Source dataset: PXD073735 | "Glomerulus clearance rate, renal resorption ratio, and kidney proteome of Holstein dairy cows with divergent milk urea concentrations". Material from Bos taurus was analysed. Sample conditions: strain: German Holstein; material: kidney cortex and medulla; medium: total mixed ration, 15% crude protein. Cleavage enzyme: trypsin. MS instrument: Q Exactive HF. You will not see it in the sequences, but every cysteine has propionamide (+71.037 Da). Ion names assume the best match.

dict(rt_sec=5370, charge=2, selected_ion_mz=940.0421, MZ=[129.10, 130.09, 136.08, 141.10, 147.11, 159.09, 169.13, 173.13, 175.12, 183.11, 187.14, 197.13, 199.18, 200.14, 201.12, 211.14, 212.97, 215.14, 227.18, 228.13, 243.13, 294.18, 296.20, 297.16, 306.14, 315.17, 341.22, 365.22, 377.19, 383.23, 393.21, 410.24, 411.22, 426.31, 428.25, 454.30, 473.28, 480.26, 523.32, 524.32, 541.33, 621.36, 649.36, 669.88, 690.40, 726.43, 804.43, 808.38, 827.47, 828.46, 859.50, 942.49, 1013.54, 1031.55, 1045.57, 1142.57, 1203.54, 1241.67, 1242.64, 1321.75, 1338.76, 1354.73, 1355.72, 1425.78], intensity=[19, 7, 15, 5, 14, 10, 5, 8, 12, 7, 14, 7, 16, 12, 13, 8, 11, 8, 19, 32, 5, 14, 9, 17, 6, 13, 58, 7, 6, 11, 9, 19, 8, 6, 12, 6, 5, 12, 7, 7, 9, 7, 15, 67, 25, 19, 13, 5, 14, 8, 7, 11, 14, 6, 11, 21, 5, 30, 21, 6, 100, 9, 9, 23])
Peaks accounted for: 1338.76 y11; 669.88 y11++; 341.22 b3; 228.13 internal-LN; 690.40 y5; 1425.78 y12; 227.18 b2; 129.10 y1-H2O; 297.16 internal-NLS-H2O; 199.18 a2; 649.36 internal-PPLNLN; 147.11 y1; 294.18 y2; 201.12 internal-LS; 315.17 internal-NLS; 200.14 internal-LN-CO; 480.26 y3; 428.25 internal-LNLS; 159.09 immonium W; 541.33 b5; 211.14 internal-PL; 173.13 internal-LS-CO; 523.32 b5-H2O; 130.09 y1-NH3; 183.11 internal-LS-H2O; 426.31 a4; 454.30 b4
Likeliest peptide: ILNLSPPLNLNPLWFK
Assignment confidence: high, 99%
Precursor error: -3.8 ppm; Explained intensity: 59%; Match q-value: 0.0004; Protein: Hydroxysteroid dehydrogenase-like protein 2 (HSDL2, A4FUZ6); Position in protein: 148-163; Precursor neutral mass: 1878.070 Da; Cleavage: one end was not made by the enzyme